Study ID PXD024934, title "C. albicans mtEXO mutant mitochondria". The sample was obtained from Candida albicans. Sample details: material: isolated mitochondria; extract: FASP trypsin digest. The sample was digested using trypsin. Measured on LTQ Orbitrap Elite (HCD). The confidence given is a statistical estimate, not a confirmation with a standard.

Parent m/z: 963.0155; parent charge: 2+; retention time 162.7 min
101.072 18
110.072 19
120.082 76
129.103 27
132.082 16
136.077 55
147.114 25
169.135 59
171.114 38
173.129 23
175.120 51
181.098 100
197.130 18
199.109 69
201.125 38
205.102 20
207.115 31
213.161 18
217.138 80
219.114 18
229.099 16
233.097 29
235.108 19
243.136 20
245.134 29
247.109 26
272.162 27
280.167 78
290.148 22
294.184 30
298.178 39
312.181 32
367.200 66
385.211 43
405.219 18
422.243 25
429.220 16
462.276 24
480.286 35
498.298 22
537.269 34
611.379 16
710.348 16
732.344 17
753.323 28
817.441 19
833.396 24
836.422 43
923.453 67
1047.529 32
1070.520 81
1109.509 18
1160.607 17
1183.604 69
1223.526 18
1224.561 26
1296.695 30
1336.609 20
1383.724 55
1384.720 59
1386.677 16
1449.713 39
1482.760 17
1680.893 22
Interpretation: IMPTVSILFSGEIDQFK
Confidence: 0.99
Elemental formula: C89H141N19O26S
Theoretical neutral mass: 1924.0016 Da
Share of listed intensity explained: 46%
Bond coverage: 11 of 16
From protein: Translocase of outer membrane 40 kDa subunit (TOM40, Q5AH14)
Location: 331-347
Species: Candida albicans
Order taken from the database: I1-M2, P3-V5, G11-I13
Peaks accounted for:
  147.114 y1 +K
  294.184 y2 +F
  422.243 y3 +Q
  537.269 y4 +D
  836.422 y7 +GEI
  923.453 y8 +S
  1070.520 y9 +F
  1183.604 y10 +L
  1296.695 y11 +I
  1383.724 y12 +S
  1680.893 y15 +PTV
  245.134 b2 +IM
  129.103 y1-H2O
  405.219 y3-NH3
  217.138 a2
  280.167 int PTV-H2O
  298.178 int PTV
  385.211 int PTVS
  429.220 int MPTV
  498.298 int PTVSI
  611.379 int PTVSIL
  101.072 Imm-Q
  120.082 Imm-F
  1384.720 y12 M+1